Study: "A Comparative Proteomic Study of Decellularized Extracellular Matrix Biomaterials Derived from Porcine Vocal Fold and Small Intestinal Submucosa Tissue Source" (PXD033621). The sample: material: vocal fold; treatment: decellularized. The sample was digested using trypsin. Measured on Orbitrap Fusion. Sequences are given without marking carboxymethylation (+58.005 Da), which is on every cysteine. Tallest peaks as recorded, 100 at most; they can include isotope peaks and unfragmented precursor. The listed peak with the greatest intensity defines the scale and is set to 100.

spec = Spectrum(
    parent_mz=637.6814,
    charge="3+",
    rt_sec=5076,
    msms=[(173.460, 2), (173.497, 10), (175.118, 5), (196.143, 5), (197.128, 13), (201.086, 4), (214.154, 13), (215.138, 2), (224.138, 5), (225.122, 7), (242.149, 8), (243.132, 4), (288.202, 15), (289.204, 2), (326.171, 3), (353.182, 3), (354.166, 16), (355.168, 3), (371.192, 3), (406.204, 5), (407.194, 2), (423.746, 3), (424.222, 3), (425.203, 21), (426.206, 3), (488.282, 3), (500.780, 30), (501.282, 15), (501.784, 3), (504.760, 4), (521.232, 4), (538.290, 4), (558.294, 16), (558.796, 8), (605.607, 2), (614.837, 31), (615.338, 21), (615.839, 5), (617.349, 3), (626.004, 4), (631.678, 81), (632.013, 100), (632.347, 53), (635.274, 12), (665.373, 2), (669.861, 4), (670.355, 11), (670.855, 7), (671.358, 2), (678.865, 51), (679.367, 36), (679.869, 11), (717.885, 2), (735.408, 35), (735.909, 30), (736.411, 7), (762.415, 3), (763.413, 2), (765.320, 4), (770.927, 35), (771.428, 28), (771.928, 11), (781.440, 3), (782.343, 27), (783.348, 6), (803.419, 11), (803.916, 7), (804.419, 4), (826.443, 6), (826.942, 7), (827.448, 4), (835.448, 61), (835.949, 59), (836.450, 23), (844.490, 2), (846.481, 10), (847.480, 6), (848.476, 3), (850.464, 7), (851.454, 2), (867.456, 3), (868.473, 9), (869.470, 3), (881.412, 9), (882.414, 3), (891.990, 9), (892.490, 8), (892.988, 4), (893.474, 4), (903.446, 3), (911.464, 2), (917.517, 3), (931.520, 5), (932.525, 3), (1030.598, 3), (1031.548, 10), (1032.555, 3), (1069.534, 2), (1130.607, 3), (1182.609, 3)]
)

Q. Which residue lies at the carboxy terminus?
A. Residue: arginine (R).

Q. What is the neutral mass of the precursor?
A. M = (m/z − 1.00728) × 3 = 1910.022 Da.

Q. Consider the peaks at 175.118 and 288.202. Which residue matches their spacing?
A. The distance between the peaks is 113.084, which fits the residue mass of leucine or isoleucine (L/I), 113.084.

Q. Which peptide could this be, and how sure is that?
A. QLEALQLDGGRLEAELR
Match confidence: confident

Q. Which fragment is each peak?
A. 175.118: y1 | 288.202: y2 | 488.282: y4 | 500.780: y9++ | 558.294: y10++ | 614.837: y11++ | 678.865: y12++ | 735.408: y13++ | 770.927: y14++ | 835.448: y15++ | 891.990: y16++ | 242.149: b2 | 371.192: b3 | 669.861: y12-H2O++ | 670.355: y12-NH3++ | 762.415: y14-NH3++ | 826.443: y15-H2O++ | 826.942: y15-NH3++ | 224.138: b2-H2O | 225.122: b2-NH3 | 353.182: b3-H2O | 354.166: b3-NH3 | 424.222: b4-H2O | 425.203: b4-NH3 | 538.290: b5-NH3 | 893.474: b8-H2O | 803.419: b15-H2O++ | 214.154: a2 | 631.678: p-H2O+++ | 201.086: int. EA | 215.138: int. LE-CO | 243.132: int. LE | 289.204: y2 13C | 355.168: b3-NH3 13C | 426.206: b4-NH3 13C | 501.282: y9++ 13C | 501.784: y9++ 13C2 | 558.796: y10++ 13C | 615.338: y11++ 13C | 615.839: y11++ 13C2 | 632.013: p-H2O+++ 13C | 632.347: p-H2O+++ 13C2 | 670.855: y12-NH3++ 13C | 671.358: y12-NH3++ 13C2 | 679.367: y12++ 13C | 679.869: y12++ 13C2 | 735.909: y13++ 13C | 736.411: y13++ 13C2 | 771.428: y14++ 13C | 771.928: y14++ 13C2 | 803.916: b15-H2O++ 13C | 804.419: b15-H2O++ 13C2 | 827.448: y15-NH3++ 13C | 835.949: y15++ 13C | 836.450: y15++ 13C2 | 892.490: y16++ 13C | 892.988: y16++ 13C2

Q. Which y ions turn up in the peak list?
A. y1, y2, y4, y9, y10, y11, y12, y13, y14, y15 and y16.

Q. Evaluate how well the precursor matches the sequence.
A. Against the calculated m/z of 637.6813, the error is +0.1 ppm.

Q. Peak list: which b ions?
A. b2 and b3.